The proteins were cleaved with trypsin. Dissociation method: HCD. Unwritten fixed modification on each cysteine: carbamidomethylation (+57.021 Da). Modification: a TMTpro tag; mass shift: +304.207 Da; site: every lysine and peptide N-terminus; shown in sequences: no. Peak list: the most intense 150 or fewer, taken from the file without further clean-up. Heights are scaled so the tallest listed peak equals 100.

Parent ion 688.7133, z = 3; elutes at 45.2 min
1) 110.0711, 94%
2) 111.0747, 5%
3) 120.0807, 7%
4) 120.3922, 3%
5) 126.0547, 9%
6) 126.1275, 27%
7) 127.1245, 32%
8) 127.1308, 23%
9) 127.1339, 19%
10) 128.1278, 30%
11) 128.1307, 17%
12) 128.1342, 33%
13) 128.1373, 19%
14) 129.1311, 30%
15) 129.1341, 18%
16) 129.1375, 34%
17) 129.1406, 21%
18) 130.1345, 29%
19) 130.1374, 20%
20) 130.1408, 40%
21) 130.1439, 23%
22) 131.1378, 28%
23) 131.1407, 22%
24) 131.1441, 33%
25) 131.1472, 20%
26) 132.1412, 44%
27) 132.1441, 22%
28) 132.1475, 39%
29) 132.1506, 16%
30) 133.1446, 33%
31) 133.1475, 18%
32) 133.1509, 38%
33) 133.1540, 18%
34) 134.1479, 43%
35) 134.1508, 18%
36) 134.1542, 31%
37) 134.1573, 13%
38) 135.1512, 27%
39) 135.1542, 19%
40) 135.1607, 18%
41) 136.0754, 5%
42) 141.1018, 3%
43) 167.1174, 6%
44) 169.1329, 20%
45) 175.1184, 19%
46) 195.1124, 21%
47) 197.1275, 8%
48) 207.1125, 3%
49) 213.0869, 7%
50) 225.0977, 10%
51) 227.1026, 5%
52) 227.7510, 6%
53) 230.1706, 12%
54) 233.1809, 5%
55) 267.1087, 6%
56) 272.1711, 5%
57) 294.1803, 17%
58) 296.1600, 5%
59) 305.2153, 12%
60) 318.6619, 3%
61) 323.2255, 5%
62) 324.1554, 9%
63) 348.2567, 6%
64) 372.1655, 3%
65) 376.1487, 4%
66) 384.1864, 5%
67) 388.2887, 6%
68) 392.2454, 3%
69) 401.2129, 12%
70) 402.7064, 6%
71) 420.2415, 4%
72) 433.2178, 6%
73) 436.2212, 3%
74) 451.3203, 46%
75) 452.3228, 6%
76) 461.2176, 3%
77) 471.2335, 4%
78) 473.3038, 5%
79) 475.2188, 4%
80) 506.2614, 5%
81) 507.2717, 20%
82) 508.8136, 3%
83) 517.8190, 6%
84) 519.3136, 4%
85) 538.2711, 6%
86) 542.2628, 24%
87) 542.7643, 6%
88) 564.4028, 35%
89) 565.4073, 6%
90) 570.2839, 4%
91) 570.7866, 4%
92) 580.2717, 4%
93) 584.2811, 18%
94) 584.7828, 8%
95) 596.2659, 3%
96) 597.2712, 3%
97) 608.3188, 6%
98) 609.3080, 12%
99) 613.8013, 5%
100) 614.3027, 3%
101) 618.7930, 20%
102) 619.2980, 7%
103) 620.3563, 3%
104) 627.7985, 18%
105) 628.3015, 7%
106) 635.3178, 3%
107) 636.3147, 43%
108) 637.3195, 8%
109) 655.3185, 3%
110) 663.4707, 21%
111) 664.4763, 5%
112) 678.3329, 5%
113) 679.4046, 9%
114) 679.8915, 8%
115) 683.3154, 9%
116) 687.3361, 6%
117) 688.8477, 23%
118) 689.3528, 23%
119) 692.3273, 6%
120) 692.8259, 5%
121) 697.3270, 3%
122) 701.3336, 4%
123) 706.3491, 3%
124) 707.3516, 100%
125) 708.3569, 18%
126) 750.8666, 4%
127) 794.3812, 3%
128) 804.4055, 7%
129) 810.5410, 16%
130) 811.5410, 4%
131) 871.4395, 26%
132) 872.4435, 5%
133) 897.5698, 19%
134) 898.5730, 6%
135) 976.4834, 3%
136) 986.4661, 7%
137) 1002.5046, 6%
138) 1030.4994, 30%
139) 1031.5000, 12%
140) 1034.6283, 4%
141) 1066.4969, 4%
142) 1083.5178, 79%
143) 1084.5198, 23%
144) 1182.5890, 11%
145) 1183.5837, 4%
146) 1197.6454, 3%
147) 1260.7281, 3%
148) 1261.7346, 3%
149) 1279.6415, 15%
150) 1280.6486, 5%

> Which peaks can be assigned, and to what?
y1 +K	451.3203
y2 +L	564.4028
y3 +V	663.4707
y4 +F	810.5410
y5 +S	897.5698
y6 +H	1034.6283
y6^2	517.8190
y8 +PE	1260.7281
b1 +S	392.2454
b2 +D	507.2717
b3 +E	636.3147
b4 +A	707.3516
b5 +P	804.4055
b7 +PE	1030.4994
b8^2 +H	584.2811
b9^2 +S	627.7985
b10^2 +F	701.3336
b11^2 +V	750.8666
y6-18^2	508.8136
b9-18^2	618.7930
b10-18^2	692.3273
a3	608.3188
a7	1002.5046
internal PP-28	167.1174
internal PP	195.1124
internal HS	225.0977
internal PE	227.1026
internal EH	267.1087
internal PPE	324.1554
internal HSF	372.1655
internal HSFV	471.2335
internal PEHSFV	697.3270
imm(H)	110.0711
imm(F)	120.0807
intact tag	305.2153
reporter ion	126.1275
reporter ion	127.1245
reporter ion	127.1308
reporter ion	127.1339
reporter ion	128.1278
reporter ion	128.1307
reporter ion	128.1342
reporter ion	128.1373
reporter ion	129.1311
reporter ion	129.1341
reporter ion	129.1375
reporter ion	129.1406
reporter ion	130.1345
reporter ion	130.1374
reporter ion	130.1408
reporter ion	130.1439
reporter ion	131.1378
reporter ion	131.1407
reporter ion	131.1441
reporter ion	131.1472
reporter ion	132.1412
reporter ion	132.1441
reporter ion	132.1475
reporter ion	132.1506
reporter ion	133.1446
reporter ion	133.1475
reporter ion	133.1509
reporter ion	133.1540
reporter ion	134.1479
reporter ion	134.1508
reporter ion	134.1542
reporter ion	134.1573
reporter ion	135.1512
reporter ion	135.1542
reporter ion	135.1607
imm(H) isotope	111.0747
y1 isotope	452.3228
y2 isotope	565.4073
b8^2 isotope	584.7828
b9-18^2 isotope	619.2980
b9^2 isotope	628.3015
b3 isotope	637.3195
y3 isotope	664.4763
b10-18^2 isotope	692.8259
b4 isotope	708.3569
y4 isotope	811.5410
y5 isotope	898.5730
b7 isotope	1031.5000
y8 isotope	1261.7346

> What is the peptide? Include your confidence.
SDEAPPEHSFVLK
Probability: 0.99

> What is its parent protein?
Protein phosphatase Slingshot homolog 2 (SSH2, Q76I76), residues 914 to 926.

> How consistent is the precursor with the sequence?
Calculated m/z: 688.7134; error: -0.2 ppm.